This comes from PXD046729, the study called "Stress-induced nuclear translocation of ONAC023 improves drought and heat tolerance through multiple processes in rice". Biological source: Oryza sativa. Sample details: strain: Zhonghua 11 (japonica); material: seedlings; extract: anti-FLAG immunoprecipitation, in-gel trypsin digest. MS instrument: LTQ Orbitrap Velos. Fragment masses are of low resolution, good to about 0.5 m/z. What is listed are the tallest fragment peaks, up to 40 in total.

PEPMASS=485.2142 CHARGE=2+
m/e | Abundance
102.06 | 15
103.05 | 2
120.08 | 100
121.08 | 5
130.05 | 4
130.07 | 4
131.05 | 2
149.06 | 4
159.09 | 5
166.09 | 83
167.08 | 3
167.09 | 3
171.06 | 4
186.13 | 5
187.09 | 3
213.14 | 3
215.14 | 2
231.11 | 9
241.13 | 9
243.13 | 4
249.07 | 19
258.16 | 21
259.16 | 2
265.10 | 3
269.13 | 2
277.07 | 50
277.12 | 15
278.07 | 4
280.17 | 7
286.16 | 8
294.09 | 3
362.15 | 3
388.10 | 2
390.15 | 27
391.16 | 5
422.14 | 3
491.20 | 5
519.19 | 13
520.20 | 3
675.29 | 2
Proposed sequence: no reliable match
Measured neutral mass: 968.414 Da